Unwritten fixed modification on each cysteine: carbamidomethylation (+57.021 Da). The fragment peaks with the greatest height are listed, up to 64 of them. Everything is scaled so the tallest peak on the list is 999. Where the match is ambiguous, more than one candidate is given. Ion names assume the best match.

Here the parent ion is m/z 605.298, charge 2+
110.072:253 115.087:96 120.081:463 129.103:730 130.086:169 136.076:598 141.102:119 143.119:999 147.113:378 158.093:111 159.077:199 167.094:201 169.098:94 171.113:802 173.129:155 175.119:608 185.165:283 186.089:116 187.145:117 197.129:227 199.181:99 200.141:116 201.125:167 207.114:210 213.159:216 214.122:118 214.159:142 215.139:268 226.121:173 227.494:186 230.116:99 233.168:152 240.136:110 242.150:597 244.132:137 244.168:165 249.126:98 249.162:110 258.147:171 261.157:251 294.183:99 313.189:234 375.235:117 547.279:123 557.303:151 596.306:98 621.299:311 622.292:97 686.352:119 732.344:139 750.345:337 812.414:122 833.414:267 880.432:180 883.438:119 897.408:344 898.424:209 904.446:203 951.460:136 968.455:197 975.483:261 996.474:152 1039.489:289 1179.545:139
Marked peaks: 147.113 y_1; 261.157 y_2; 621.299 y_6; 750.345 y_7; 897.408 y_8; 968.455 y_9; 1039.489 y_10; 171.113 b_2; 242.150 b_3; 313.189 b_4; 129.103 y_1-H2O; 130.086 y_1-NH3; 244.132 y_2-NH3; 557.303 y_6-CH4SO; 686.352 y_7-CH4SO; 732.344 y_7-H2O; 833.414 y_8-CH4SO; 143.119 a_2; 214.159 a_3; 120.081 immonium F
Best hit: AVAAFEGM(+15.99)GVNK (very strong, 99%)
PTMs: oxidation on M8 | Matched intensity: 48%

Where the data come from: The proteins had been digested by trypsin. Data were collected with HCD fragmentation on Q Exactive HF.